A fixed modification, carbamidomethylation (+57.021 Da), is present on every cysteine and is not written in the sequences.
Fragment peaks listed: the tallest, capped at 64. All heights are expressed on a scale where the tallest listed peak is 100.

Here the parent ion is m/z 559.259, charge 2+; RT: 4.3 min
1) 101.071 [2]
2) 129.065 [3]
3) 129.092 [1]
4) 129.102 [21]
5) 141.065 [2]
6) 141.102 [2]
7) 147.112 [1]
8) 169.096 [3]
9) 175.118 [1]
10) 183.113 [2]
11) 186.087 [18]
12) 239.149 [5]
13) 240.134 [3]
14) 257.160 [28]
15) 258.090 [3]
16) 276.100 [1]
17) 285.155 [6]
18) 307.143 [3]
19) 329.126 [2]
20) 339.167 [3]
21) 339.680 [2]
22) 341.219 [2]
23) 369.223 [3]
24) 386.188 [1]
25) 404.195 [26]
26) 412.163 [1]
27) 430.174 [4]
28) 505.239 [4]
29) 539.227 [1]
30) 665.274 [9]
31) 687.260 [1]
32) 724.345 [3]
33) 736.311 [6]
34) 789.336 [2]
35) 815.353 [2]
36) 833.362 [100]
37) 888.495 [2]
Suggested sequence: GAGVPACTPCK - confident
Modified residues: only the fixed ones
Calculated monoisotopic mass: 1116.5056 Da
Share of listed intensity explained: 88%
Bonds covered: 9 of 10
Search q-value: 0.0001
Order taken from the database: G1-A2
Matched peaks:
101.071,a2
129.065,b2
129.102,y1-H2O
141.102,PA-CO internal
147.112,y1
169.096,PA internal
186.087,b3
257.160,a4
258.090,PC internal
285.155,b4
307.143,y2
329.126,PAC internal
386.188,y3-H2O
404.195,y3
430.174,PACT internal
505.239,y4
665.274,y5
687.260,PACTPC internal
736.311,y6
815.353,y7-H2O
833.362,y7

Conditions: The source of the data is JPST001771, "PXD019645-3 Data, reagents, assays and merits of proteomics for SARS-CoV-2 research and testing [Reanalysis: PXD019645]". The sample: material: cells. Digestion was done with trypsin. The spectra were recorded on Orbitrap Fusion Lumos.